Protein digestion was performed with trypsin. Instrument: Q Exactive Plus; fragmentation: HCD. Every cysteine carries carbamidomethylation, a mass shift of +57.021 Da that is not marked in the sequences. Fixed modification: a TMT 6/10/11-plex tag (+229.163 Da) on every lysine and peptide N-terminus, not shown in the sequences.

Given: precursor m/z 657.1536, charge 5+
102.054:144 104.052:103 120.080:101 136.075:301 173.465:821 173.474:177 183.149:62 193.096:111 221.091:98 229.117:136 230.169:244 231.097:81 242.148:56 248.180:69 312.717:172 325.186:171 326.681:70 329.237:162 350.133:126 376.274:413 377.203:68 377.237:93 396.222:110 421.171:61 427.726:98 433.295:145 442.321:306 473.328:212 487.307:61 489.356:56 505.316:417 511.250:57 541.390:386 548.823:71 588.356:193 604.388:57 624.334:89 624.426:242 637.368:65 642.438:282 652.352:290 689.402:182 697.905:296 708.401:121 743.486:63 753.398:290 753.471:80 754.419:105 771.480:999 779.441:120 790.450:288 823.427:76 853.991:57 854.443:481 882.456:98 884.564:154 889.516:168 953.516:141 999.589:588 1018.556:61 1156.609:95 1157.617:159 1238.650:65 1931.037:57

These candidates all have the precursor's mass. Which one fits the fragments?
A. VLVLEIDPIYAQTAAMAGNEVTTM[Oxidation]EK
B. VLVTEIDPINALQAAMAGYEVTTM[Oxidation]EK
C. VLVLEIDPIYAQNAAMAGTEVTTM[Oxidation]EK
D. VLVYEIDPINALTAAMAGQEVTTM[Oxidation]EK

(B)
The number of matched b and y ions is 12 for A, 16 for B, 12 for C and 12 for D.

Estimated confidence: confident, 99%
Assigned peaks: 102.054: Imm-E | 104.052: Imm-M | 136.075: Imm-Y | 193.096: int. GY-CO | 221.091: int. GY | 229.117: int. ID | 230.169: cleaved tag | 231.097: int. TE | 242.148: int. LQ | 325.186: int. PIN | 326.681: y3++ | 329.237: b1 | 350.133: int. GYE | 376.274: y1 | 377.203: y4++ | 396.222: int. PINA | 421.171: int. AGYE | 427.726: y5++ | 442.321: b2 | 487.307: y2-H2O | 505.316: y2 | 541.390: b3 | 588.356: y3-CH4SO | 624.426: b4-H2O | 637.368: int. PINALQ | 642.438: b4 | 652.352: y3 | 689.402: y4-CH4SO | 743.486: a5 | 753.398: y4 | 753.471: b5-H2O | 771.480: b5 | 790.450: y5-CH4SO | 854.443: y5 | 884.564: b6 | 889.516: y6-CH4SO | 953.516: y6 | 999.589: b7 | 1018.556: y7-CH4SO | 1238.650: y9-CH4SO